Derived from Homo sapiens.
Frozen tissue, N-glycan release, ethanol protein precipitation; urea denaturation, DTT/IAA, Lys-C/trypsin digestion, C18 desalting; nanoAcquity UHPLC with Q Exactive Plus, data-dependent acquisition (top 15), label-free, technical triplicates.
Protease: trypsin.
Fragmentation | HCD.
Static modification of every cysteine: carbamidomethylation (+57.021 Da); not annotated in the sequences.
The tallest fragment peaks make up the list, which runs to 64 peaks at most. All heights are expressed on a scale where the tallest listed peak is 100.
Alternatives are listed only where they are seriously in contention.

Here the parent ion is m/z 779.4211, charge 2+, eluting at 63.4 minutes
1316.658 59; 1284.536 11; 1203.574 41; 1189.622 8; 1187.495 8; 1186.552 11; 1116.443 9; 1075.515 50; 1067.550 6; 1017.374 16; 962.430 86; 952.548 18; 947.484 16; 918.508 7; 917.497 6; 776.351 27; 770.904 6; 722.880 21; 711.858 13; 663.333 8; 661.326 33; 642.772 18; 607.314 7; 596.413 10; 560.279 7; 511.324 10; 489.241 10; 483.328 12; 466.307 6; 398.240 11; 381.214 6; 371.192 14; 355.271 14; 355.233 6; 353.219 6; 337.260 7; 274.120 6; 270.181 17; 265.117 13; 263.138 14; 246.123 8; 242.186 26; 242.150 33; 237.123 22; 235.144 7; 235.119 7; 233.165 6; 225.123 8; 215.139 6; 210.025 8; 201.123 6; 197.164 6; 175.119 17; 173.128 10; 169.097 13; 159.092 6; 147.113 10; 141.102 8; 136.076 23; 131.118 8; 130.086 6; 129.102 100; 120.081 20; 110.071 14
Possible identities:
1. IKLQIWDTAGQER: tentative
2. IKIQLWDTAGQER: speculative
3. IKLQLWDTAGQER: speculative
Leucine and isoleucine cannot be told apart here.
Precursor neutral mass: 1556.828 Da
Fragment assignments (first sequence):
1316.658 59 y11; 1284.536 11 ?; 1203.574 41 y10; 1189.622 8 ?; 1187.495 8 ?; 1186.552 11 y10-17; 1116.443 9 ?; 1075.515 50 y9; 1067.550 6 ?; 1017.374 16 ?; 962.430 86 y8; 952.548 18 ?; 947.484 16 ?; 918.508 7 ?; 917.497 6 ?; 776.351 27 y7; 770.904 6 precursor-17^2; 722.880 21 y12^2; 711.858 13 ?; 663.333 8 ?; 661.326 33 y6; 642.772 18 ?; 607.314 7 ?; 596.413 10 b5; 560.279 7 y5; 511.324 10 ?; 489.241 10 y4; 483.328 12 b4; 466.307 6 b4-17; 398.240 11 ?; 381.214 6 ?; 371.192 14 ?; 355.271 14 b3; 355.233 6 LQI internal; 353.219 6 ?; 337.260 7 b3-18; 274.120 6 ?; 270.181 17 ?; 265.117 13 ?; 263.138 14 ?; 246.123 8 ?; 242.186 26 b2; 242.150 33 LQ internal; 237.123 22 ?; 235.144 7 ?; 235.119 7 ?; 233.165 6 ?; 225.123 8 ?; 215.139 6 ?; 210.025 8 ?; 201.123 6 ?; 197.164 6 ?; 175.119 17 y1; 173.128 10 ?; 169.097 13 ?; 159.092 6 W immonium; 147.113 10 ?; 141.102 8 ?; 136.076 23 ?; 131.118 8 ?; 130.086 6 ?; 129.102 100 ?; 120.081 20 ?; 110.071 14 ?